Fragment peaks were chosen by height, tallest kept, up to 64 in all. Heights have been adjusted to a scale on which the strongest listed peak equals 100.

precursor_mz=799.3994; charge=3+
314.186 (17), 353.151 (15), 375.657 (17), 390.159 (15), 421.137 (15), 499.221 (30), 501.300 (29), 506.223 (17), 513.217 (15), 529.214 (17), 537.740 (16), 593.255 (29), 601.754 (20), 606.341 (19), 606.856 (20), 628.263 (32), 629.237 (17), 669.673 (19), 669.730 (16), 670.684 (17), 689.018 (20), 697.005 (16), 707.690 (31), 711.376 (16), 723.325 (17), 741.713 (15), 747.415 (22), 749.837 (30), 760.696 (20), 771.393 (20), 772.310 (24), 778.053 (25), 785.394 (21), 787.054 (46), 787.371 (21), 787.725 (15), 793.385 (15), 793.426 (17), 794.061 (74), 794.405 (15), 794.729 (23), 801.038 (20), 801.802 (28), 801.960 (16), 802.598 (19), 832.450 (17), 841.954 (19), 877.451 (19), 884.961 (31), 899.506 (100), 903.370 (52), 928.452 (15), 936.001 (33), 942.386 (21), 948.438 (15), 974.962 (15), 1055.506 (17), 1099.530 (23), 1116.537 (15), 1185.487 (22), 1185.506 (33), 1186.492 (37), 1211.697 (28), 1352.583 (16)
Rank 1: SSTGGHTSSTGPQPSKPSITPVSAK, high, 90%
Monoisotopic mass: 2395.1979 Da
Precursor error: -9.0 ppm
Intensity explained: 32%
Backbone bonds with an ion: 6 of 24
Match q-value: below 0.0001
Precursor neutral mass: 2395.176 Da
Order taken from the database: S1-G5, H6-T7, S8-T10, G11-Q13, P14-K16, P17-T20, P21-K25
Annotation: 899.506 y9; 903.370 b10; 1185.506 b13; 628.263 b7; 884.961 y18^2; 501.300 y5; 593.255 b13^2; 1211.697 y12; 747.415 y15^2; 942.386 b11-18; 606.341 y12^2; 832.450 y17-18^2; 1116.537 b24-18^2; 793.385 precursor-18^3; 948.438 b20^2; 353.151 int TGGH; 390.159 b5

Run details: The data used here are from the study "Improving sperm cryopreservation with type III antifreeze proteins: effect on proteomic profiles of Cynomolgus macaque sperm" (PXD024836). Experimental condition: organism: Macaca fascicularis; material: sperm. For digestion, trypsin was used. Spectrometer: timsTOF Pro.